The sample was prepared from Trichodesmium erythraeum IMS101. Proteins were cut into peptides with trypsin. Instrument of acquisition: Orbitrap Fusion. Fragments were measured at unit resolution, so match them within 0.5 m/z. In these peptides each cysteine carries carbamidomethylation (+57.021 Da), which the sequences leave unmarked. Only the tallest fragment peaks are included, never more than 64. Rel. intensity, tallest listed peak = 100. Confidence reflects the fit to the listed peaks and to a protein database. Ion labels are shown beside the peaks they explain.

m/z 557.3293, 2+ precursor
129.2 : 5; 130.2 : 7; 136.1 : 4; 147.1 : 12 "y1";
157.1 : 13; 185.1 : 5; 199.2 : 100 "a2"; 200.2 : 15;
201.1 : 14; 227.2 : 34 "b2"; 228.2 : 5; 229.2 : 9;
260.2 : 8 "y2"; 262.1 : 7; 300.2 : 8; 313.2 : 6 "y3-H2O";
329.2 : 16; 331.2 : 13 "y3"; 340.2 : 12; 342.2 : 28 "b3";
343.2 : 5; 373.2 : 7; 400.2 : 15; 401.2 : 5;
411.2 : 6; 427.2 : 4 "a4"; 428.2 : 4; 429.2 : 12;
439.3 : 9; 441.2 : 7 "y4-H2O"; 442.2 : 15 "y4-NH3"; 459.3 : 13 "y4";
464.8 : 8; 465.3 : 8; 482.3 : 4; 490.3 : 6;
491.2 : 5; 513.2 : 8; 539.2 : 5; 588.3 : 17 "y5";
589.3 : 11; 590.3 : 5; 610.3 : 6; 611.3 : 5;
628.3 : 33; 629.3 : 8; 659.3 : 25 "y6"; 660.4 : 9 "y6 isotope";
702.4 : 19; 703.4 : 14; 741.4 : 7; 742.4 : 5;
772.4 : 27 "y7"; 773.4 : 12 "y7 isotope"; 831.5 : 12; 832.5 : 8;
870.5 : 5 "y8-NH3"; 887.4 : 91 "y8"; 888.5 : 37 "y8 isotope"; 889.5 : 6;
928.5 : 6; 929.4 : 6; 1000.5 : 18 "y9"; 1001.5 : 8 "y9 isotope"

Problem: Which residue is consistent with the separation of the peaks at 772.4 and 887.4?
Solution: Subtraction gives 115.0, which matches the residue mass of aspartate (D) (115.0).

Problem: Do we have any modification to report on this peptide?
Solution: Nope.

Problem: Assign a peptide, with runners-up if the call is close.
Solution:
* IIDLAEQAIK (confidence 0.99)

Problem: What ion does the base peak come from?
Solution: The peak at m/z 199.2 is assigned to a2, which represents the first 2 residues (II), charge 1+, minus CO.

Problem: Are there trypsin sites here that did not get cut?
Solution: The peptide contains none.

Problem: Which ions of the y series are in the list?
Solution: y1, y2, y3, y4, y5, y6, y7, y8 and y9.

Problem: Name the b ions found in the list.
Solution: b2 and b3.